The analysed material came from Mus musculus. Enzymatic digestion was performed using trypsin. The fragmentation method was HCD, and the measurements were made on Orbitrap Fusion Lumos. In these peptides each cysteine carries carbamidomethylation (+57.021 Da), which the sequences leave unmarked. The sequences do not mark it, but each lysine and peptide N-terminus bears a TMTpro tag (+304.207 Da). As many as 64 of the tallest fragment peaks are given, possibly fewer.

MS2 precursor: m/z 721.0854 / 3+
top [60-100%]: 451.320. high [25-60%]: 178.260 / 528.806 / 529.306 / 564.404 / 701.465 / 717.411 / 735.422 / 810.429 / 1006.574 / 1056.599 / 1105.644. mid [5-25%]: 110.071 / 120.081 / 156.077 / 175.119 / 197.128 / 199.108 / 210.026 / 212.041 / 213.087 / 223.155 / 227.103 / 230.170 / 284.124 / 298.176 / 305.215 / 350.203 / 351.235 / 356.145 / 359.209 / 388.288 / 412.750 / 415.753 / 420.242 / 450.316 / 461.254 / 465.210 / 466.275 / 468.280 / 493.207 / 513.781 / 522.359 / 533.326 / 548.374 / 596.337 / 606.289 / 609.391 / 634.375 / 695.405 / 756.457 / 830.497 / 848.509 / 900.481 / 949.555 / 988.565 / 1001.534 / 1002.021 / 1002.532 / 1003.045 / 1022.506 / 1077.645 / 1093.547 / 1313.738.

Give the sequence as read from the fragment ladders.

Precursor (3+) at m/z 721.0854: neutral mass 2160.234 Da.

y ladder, read from the C-terminal end, beginning with water plus a proton (19.018):
y1 451.320: +432.302 = K(+304.21)
y2 564.404: +113.084 = L/I
y3 701.465: +137.061 = H
y? 1056.599: +355.134 = a stretch of undetermined residues
y? 1313.738: +257.139 = a gap consistent with R + T
From: last y ion; to: whole peptide (MH+); difference: 847.50 = a stretch of undetermined residues

The b ladder begins at 1.007 (a proton) and is read from the N-terminus:
b1 420.242: +419.235 = D with the terminal +304.21
b2 533.326: +113.084 = L/I
b3 634.375: +101.049 = T
b4 735.422: +101.047 = T
b5 848.509: +113.087 = L/I
b6 949.555: +101.046 = T
b7 1006.574: +57.019 = G
b8 1105.644: +99.070 = V

These singly charged ions give only part of the sequence: DLTTLTGV(355.134 Da)HLK. Read L as L or I.

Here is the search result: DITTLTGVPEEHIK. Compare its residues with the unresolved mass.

PEE weighs 355.138, for the gap of 355.134.
The peptide's calculated mass is 2160.229 Da.

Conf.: very strong
Marked peaks: imm. H (110.07), internal VP (197.13), internal PE-CO (199.11), internal PE (227.10), tag ion (305.22), y3 2+ (351.24), internal PEE (356.15), y4 2+ (415.75), b1 (420.24), y1 (451.32), internal PEEH (493.21), y6 2+ (528.81), y6 2+ M+1 (529.31), b2 (533.33), y2 (564.40), internal PEEHI (606.29), b3 (634.38), y3 (701.47), b4-H2O (717.41), b4 (735.42), b5 (848.51), b6 (949.56), b7-H2O (988.57), b7 (1006.57), y6 (1056.60), a8 (1077.65), b8 (1105.64), y9 (1313.74)